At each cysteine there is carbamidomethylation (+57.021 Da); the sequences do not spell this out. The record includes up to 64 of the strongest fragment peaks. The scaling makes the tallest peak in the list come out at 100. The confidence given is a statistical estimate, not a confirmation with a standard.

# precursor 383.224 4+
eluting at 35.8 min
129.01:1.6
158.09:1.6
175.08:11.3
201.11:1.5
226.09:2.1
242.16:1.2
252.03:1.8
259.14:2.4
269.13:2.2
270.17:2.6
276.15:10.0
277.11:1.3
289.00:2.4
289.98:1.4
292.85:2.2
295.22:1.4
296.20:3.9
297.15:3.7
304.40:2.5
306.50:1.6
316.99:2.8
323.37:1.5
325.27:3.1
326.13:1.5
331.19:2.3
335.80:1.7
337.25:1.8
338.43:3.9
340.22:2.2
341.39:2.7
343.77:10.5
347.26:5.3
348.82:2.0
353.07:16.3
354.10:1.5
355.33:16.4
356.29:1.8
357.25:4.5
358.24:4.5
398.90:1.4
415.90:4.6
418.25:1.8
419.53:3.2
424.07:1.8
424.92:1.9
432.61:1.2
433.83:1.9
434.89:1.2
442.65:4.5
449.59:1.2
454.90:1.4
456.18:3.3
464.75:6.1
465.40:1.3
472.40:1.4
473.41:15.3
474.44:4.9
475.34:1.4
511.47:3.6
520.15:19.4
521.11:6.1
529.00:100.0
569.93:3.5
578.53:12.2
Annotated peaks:
* 529.00 = b10^2
* 520.15 = b10-H2O^2 or b10-NH3^2
* 353.07 = b10^3
* 578.53 = b11^2
* 175.08 = y1
* 276.15 = y2
* 464.75 = b9^2
* 357.25 = y3-H2O
* 269.13 = b3-H2O
Likeliest peptide: ANTKKSAINQVVTR [fairly confident]
Elemental formula: C64H116N22O21
Bond coverage: 5 of 13
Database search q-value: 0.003
Protein match: Large ribosomal subunit protein eL31 (rpl31, Q9URX6)
Taxon: Schizosaccharomyces pombe
Observed mass: 1528.867 Da
Order not shown by the fragments: A1-N9

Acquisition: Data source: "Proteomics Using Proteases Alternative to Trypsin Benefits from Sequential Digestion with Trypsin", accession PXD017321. The biological material was derived from Schizosaccharomyces pombe OY26. Conditions of this sample: strain: oy26; material: whole cell lysate; extract: in-gel digest with AspN. The digesting enzyme was Asp-N. Instrument: LTQ Orbitrap Elite (fragmentation by CID). Fragment tolerance: 0.5 m/z.